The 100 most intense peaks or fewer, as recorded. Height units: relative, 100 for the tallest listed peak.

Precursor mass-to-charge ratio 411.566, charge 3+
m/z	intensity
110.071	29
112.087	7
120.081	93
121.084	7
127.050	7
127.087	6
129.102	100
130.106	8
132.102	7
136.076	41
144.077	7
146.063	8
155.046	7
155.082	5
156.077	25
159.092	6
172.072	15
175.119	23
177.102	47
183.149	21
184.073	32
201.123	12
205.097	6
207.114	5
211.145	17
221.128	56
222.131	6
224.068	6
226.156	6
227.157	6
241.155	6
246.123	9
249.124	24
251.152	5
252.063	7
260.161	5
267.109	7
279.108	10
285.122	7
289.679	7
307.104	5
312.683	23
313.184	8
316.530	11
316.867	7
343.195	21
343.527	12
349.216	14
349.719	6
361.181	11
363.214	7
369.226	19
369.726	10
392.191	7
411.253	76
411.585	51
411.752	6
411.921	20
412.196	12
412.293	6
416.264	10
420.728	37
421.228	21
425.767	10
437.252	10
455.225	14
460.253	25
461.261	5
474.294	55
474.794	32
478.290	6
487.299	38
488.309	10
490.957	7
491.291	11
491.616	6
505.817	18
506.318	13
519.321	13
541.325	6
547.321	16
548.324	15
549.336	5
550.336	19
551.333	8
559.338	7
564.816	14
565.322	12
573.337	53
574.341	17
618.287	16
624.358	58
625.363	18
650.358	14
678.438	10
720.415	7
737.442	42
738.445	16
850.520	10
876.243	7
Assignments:
Imm-H	110.07
Imm-R-NH3	112.09
a2	144.08
b2-NH3	155.05
b2	172.07
y1	175.12
y5++	312.68
y5++ isotope	313.18
y8+++	316.53
y8+++ isotope	316.87
y6++	369.23
y6++ isotope	369.73
y3	416.26
y7++	425.77
y8++	474.29
y8++ isotope	474.79
y4	487.30
y5	624.36
y5 isotope	625.36
y6-NH3	720.42
y6	737.44
y6 isotope	738.45
y7	850.52
Likeliest peptide: NGNPLLHAQLR - secure, 99%
Elemental formula: C53H89N19O15 | Calculated mass: 1231.6786 Da | Explained intensity: 26% | Bonds covered: 8 of 10 | From protein: Protein flightless-1 homolog (FLII, Q13045) | Position in protein: 182-192 | Organism: Homo sapiens | Order not fixed by the main ion series: N1-G2, Q9-L10

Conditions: Organisms in this study: Escherichia coli and Homo sapiens. Experimental condition: strain: A549; material: cells. No protease step here; the peptides were measured undigested. MS/MS on Orbitrap Exploris 480, fragmentation by HCD.